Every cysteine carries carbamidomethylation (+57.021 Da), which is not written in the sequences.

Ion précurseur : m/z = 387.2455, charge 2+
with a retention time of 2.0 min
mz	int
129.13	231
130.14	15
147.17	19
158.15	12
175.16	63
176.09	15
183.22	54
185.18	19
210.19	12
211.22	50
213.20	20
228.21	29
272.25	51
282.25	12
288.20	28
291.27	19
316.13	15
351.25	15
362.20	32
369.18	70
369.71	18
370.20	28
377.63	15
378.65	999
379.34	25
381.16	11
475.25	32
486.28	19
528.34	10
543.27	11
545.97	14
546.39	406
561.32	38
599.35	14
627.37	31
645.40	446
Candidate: KVALAGSK (99%)
Precursor error: -5.5 ppm
Share of listed intensity explained: 77%
Backbone bonds with an ion: 4 of 7
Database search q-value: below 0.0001
Protein: Uncharacterized protein (AB1Y20_011260, A0AB34IPK7)
Taxon: Prymnesium parvum
Marked peaks:
y(4)+: 362.20
y(5)+: 475.25
y(6)+: 546.39
y(7)+: 645.40
b(2)+: 228.21
y(1)-H2O+: 129.13
b(2)-NH3+: 211.22
prec-H2O++: 378.65

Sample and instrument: Organism: Prymnesium parvum. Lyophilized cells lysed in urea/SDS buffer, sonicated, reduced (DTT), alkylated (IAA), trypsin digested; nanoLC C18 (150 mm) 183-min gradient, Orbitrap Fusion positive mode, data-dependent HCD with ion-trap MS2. Digestion enzyme: trypsin. The instrument in this experiment was Orbitrap Fusion; ions were fragmented by CID. Fragment masses are of low resolution, good to about 0.5 m/z.